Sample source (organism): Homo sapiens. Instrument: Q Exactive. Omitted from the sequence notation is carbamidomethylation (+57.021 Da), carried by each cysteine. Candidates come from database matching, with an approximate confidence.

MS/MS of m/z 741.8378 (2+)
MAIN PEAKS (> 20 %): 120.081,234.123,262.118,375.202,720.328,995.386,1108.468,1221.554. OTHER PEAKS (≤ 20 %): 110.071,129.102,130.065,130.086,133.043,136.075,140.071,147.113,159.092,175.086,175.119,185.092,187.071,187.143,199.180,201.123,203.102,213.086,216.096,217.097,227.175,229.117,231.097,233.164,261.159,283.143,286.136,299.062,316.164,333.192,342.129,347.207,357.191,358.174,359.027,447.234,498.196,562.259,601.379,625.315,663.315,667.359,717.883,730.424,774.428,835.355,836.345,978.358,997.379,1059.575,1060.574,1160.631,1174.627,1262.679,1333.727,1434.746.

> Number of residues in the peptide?
A total of 12 residues.

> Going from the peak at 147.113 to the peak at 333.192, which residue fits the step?
The gap comes to 186.079. The residue that fits is tryptophan (W), residue mass 186.079.

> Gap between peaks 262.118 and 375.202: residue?
The gap comes to 113.084. The residue that fits is leucine or isoleucine (L/I), residue mass 113.084.

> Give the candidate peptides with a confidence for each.
NFLICDGTDNWK
Est. probability: 99%

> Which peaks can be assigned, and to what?
120.081	F immonium
129.102	y1-H2O
130.086	y1-NH3
133.043	C(cam) immonium
147.113	y1
159.092	W immonium
199.180	int LI-CO
227.175	int LI
233.164	int FL-CO
234.123	a2
261.159	int FL
262.118	b2
316.164	y2-NH3
333.192	y2
347.207	a3
357.191	b3-H2O
358.174	b3-NH3
375.202	b3
447.234	y3
498.196	y8++
562.259	y4
663.315	y5
720.328	y6
835.355	y7
836.345	y7 isotope
978.358	y8-NH3
995.386	y8
1108.468	y9
1221.554	y10